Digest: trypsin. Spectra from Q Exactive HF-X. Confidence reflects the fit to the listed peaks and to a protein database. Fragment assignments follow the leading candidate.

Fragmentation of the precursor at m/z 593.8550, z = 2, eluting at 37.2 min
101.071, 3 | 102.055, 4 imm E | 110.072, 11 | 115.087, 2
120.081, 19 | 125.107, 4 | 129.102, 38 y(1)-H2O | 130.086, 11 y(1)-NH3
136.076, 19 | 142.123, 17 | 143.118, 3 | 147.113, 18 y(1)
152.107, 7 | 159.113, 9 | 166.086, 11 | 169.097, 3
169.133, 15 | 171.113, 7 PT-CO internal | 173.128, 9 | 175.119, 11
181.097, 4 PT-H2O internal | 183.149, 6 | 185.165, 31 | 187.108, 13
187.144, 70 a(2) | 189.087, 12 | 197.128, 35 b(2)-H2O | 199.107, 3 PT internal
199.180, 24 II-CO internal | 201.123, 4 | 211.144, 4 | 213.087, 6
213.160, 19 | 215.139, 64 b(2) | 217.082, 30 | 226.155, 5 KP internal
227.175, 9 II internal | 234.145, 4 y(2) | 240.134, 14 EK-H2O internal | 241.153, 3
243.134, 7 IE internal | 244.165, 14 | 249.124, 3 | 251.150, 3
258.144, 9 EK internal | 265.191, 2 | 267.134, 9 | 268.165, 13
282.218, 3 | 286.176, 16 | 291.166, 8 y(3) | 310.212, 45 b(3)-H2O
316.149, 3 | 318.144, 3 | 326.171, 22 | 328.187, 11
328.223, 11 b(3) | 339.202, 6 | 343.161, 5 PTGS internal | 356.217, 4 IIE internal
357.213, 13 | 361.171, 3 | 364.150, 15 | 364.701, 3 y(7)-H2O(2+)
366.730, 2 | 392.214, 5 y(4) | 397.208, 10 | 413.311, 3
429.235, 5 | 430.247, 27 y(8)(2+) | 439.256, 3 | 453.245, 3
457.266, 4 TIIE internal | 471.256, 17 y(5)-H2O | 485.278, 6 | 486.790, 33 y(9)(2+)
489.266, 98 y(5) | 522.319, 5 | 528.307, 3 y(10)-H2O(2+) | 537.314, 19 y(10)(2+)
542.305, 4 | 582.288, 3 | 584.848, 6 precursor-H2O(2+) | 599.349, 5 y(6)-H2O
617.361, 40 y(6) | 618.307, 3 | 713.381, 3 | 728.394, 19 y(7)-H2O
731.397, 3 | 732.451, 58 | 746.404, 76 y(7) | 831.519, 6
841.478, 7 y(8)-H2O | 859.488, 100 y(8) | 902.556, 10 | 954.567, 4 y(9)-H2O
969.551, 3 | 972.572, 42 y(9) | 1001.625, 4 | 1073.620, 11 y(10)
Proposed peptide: LTIIEKPTGSK
ID confidence: 0.99
PTMs: none; Calculated monoisotopic mass: 1185.6969 Da; Mass error: -1.2 ppm; Matched intensity: 63%; Backbone bonds with an ion: 10 of 10; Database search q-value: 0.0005; Residues the ladder does not order: none